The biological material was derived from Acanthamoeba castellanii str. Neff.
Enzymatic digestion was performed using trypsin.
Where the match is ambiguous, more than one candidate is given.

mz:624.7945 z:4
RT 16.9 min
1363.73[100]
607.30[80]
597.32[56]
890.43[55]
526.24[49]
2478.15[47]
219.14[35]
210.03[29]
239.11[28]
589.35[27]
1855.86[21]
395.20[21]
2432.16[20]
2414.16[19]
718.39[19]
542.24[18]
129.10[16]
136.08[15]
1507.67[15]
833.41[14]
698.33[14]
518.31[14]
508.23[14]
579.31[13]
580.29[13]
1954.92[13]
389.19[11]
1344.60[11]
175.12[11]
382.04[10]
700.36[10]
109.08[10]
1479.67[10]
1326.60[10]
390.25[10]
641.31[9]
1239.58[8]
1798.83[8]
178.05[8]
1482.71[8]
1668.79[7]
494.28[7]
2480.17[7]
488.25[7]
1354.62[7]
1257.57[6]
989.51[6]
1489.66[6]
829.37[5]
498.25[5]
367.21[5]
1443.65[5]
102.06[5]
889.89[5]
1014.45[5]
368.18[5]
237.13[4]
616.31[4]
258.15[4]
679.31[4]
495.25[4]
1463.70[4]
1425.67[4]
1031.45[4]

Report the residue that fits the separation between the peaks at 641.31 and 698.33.
The gap amounts to 57.02; the matching residue is glycine (G) at residue mass 57.02.

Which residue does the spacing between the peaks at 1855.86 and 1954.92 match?
The separation is 99.06, consistent with valine (V) at residue mass 99.07.

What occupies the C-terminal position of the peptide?
R, arginine.

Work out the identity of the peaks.
175.12 y1
390.25 y3
518.31 y4
589.35 y5
718.39 y6
833.41 y7
890.43 y8
989.51 y9
495.25 y9++
1354.62 y12
1482.71 y13
1798.83 y16
1855.86 y17
1954.92 y18
239.11 b2
395.20 b4
542.24 b5
641.31 b6
698.33 b7
829.37 b8
1014.45 b10
1257.57 b12
1344.60 b13
1507.67 b14
889.89 b17++
1326.60 b13-H2O
1489.66 b14-H2O
367.21 a4
1479.67 a14
258.15 int(TGV)
102.06 imm(E)
136.08 imm(Y)

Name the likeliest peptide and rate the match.
HTGVM[Oxidation]VGMGQKDSYVGDEAQSKR [probable, 90%]; HTGVMVGM[Oxidation]GQKDSYVGDEAQSKR [unlikely, 5%]

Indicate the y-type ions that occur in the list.
y1, y3, y4, y5, y6, y7, y8, y9, y12, y13, y16, y17 and y18.

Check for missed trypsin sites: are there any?
2, namely after K11 and K22.

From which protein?
Actin-1, putative (ACA1_219820, L8GT00), residues 40 to 62; the same sequence is also encoded elsewhere (other genes: 5).

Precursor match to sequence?
Error in ppm: -1.8 (calculated m/z 624.7956).